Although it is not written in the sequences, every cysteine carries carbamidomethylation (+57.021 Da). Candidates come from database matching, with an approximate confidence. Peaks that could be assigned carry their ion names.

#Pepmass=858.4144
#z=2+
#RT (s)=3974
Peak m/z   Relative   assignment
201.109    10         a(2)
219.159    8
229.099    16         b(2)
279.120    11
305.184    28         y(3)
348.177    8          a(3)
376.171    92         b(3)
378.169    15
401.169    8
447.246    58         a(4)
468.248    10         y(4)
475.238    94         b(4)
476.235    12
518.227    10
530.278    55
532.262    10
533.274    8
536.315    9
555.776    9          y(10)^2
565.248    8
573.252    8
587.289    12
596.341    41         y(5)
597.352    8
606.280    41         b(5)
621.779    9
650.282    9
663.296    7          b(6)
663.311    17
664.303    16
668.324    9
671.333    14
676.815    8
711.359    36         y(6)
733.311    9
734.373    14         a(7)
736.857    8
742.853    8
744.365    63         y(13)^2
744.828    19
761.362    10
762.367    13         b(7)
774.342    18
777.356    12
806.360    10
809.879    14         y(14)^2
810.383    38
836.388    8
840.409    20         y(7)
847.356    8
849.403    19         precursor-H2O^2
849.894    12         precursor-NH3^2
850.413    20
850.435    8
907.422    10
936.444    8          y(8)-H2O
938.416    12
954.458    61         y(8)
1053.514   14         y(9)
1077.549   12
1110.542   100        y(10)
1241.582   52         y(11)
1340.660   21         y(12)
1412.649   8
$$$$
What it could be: {"PMFVMGVNEDKYTGK": "99%"}
Elemental formula: C76H118N18O23S2 | Mass error: +4.9 ppm | Share of listed intensity explained: 64% | Cleavage: one end was not made by the enzyme | Residues whose order the peaks leave open: T13-K15

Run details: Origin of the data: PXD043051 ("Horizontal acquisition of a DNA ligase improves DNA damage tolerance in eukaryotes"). Sampled organism(s): Adineta vaga. Experimental condition: material: whole animal soluble protein extract. Proteins were subjected to digestion with trypsin. Run on timsTOF Pro.